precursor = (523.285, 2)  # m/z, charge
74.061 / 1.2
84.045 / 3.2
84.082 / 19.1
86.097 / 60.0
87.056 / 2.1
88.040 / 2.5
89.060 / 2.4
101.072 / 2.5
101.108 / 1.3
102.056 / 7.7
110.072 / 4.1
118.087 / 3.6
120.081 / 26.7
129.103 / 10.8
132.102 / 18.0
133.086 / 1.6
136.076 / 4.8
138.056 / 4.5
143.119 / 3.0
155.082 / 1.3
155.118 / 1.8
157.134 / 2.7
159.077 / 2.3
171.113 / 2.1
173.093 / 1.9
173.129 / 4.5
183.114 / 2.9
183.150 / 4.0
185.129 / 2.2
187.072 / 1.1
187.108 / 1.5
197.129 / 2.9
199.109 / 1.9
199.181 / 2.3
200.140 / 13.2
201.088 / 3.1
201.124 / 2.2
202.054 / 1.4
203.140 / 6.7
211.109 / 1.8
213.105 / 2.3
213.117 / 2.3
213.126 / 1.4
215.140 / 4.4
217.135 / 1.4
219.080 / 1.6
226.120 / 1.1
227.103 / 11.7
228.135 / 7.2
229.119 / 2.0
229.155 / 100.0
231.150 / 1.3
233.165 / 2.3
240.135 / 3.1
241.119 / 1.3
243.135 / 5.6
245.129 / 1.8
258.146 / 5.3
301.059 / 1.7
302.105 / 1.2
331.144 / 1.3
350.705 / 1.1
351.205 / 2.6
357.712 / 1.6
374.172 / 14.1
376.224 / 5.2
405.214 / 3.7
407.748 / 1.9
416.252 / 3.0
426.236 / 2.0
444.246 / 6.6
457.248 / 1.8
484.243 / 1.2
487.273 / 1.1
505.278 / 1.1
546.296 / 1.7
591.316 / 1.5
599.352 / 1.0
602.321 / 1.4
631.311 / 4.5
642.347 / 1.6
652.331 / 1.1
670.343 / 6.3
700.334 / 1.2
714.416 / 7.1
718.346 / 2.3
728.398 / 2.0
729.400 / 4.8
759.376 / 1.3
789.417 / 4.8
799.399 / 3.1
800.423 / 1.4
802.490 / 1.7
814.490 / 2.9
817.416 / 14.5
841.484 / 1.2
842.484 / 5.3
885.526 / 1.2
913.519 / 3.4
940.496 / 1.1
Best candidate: KESVPEFPL
ID confidence: almost certain
Runners-up: -
Molecular formula: C49H76N10O15
Calculated monoisotopic mass: 1044.5492 Da
Share of listed intensity explained: 63%
Bonds covered: 5 of 8
Protein match: Stathmin (STMN1, P16949)
Position in protein: 29-37
Protein's organism: Homo sapiens
Observed mass: 1044.555 Da
Residues whose order the peaks leave open: K1-E2, S3-V4, P5-E6
What each peak is:
- y1 +L, 132.10
- y2 +P, 229.16
- y3 +F, 376.22
- y5 +PE, 602.32
- b2 +KE, 258.15
- b4 +SV, 444.25
- b6 +PE, 670.34
- b7 +F, 817.42
- b2-H2O, 240.14
- b2-NH3, 241.12
- b4-H2O, 426.24
- b6-H2O, 652.33
- b7-H2O, 799.40
- a1, 101.11
- a4, 416.25
- a6, 642.35
- a7, 789.42
- internal SV, 187.11
- internal VP, 197.13
- internal PE-CO, 199.11
- internal FP-CO, 217.14
- internal PE, 227.10
- internal FP, 245.13
- internal PEF, 374.17
- immonium E-H2O, 84.05
- immonium K-NH3, 84.08
- immonium L/I, 86.10
- immonium E, 102.06
- immonium F, 120.08

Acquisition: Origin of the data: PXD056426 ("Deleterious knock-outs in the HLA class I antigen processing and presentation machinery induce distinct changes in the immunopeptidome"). Species sampled: Homo sapiens. Conditions of this sample: strain: HAP1; material: cultured cells; extract: HLA class I immunopeptides (W6/32 immunoprecipitation). Enzyme field: none; sample not digested. The measurements used Q Exactive HF as the mass spectrometer and HCD for fragmentation.